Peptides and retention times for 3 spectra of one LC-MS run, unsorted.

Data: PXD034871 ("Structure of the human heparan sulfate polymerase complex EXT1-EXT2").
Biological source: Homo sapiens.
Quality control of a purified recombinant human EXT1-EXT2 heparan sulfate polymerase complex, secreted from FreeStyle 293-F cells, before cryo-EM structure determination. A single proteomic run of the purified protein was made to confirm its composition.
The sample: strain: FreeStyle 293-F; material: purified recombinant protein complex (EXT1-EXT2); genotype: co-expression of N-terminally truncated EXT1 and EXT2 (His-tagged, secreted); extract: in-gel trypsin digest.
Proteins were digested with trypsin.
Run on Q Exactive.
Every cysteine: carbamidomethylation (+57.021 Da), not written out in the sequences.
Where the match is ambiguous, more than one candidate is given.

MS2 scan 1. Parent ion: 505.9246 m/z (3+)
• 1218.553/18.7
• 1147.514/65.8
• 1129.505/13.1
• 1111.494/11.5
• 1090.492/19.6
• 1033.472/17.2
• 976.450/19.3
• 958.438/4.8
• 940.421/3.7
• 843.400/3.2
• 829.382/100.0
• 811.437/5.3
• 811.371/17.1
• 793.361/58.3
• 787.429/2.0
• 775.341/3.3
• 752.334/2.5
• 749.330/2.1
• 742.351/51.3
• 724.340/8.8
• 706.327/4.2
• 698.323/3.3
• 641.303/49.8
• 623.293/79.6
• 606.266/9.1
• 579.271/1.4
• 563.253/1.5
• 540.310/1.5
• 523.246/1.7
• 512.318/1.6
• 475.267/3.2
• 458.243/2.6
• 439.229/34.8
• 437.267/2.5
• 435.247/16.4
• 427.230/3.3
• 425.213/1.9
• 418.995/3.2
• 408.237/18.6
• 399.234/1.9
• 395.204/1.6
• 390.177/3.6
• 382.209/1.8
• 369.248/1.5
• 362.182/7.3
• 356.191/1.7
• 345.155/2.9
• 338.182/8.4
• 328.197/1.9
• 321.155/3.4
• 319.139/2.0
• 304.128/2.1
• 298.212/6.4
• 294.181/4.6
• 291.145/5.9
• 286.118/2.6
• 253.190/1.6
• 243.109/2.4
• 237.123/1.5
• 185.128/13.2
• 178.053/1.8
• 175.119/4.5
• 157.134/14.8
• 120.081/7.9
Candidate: ALLAGGGFSTW[Oxidation]TYR (prob. 0.90)
Fragment annotation:
829.38 y6
623.29 y4-H2O
1147.51 y10
742.35 y5
641.30 y4
439.23 y3
1090.49 y9
976.45 y7
1218.55 y11
1033.47 y8
811.37 y6-H2O
157.13 a2
185.13 b2
1129.51 y10-H2O
724.34 y5-H2O
338.18 y2
120.08 imm F
298.21 b3
958.44 y7-H2O
175.12 y1
321.16 y4 2+
286.12 TW[Oxidation]-H2O internal
243.11 AGGG internal
304.13 TW[Oxidation] internal
319.14 GGGF internal
512.32 a7
369.25 b4
540.31 b7
Elution time: 23.0 minutes

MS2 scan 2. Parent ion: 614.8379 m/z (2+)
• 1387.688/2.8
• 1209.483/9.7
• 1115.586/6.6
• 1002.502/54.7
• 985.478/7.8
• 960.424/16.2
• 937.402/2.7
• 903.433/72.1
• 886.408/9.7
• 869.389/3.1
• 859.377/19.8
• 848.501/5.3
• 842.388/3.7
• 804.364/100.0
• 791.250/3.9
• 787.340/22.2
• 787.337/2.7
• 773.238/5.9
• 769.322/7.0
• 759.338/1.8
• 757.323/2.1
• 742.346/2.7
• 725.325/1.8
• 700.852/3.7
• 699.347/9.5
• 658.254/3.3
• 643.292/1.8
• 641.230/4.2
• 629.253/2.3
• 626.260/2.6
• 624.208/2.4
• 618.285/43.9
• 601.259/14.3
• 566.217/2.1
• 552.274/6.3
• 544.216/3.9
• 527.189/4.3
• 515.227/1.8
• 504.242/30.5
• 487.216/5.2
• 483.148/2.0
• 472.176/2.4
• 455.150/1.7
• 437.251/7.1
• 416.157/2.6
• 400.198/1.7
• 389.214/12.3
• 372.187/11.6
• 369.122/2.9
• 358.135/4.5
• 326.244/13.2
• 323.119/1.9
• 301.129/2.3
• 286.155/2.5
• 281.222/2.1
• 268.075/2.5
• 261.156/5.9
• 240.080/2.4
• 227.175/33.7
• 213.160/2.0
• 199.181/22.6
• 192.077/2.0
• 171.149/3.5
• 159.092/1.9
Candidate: LLVVWNN[Deamidated]QNK (prob. 0.98)
Fragment annotation:
804.36 y6
903.43 y7
1002.50 y8
618.29 y5
227.18 b2
504.24 y4
199.18 a2
601.26 y5-NH3
326.24 b3
389.21 y3
372.19 y3-NH3
886.41 y7-NH3
985.48 y8-NH3
1115.59 y9
261.16 y2
487.22 y4-NH3
358.14 NN[Deamidated]Q internal
544.22 WNN[Deamidated]Q internal
787.34 y6-NH3
416.16 WNN[Deamidated] internal
286.16 VW internal
472.18 NN[Deamidated]QN internal
301.13 y5-NH3 2+
213.16 LV internal
159.09 imm W
515.23 VWNN[Deamidated] internal
400.20 VWN internal
Elution time: 21.3 minutes

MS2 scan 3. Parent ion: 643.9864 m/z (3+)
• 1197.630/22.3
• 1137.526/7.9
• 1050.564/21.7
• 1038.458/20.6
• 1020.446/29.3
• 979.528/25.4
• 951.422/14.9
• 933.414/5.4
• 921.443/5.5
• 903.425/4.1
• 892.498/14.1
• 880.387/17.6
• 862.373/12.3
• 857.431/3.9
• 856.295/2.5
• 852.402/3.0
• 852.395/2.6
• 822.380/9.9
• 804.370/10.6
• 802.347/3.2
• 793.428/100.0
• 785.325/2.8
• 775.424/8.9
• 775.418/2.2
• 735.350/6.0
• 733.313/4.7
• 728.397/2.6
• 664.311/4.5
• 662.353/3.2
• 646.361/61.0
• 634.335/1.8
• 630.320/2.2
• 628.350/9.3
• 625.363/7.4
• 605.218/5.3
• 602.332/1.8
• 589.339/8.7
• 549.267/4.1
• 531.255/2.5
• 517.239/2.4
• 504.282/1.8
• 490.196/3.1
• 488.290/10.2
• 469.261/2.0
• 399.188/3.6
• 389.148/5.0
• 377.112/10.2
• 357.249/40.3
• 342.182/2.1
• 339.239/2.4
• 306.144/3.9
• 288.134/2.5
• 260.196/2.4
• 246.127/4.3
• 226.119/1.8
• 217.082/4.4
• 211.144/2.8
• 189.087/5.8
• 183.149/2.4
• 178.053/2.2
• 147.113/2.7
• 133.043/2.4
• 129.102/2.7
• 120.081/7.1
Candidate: SECIN[Deamidated]KFASVFGTMPLK (prob. 0.98)
Fragment annotation:
793.43 y7
646.36 y6
357.25 y3
1020.45 b9-H2O
979.53 y9
1197.63 y11
1050.56 y10
1038.46 b9
880.39 b7
951.42 b8
892.50 y8
862.37 b7-H2O
377.11 b3
488.29 y4
628.35 y6-H2O
589.34 y5
1137.53 b10
120.08 imm F
189.09 a2
933.41 b8-H2O
605.22 b5
389.15 CIN[Deamidated] internal
733.31 b6
217.08 b2
306.14 FAS internal
857.43 y15 2+
490.20 b4
211.14 PL internal
129.10 y1-H2O
147.11 y1
852.40 a7
288.13 FAS-H2O internal
183.15 PL-CO internal
339.24 y3-H2O
260.20 y2
133.04 imm C(cam)
775.42 y7-H2O
342.18 MPL internal
504.28 IN[Deamidated]KF internal
Elution time: 28.3 minutes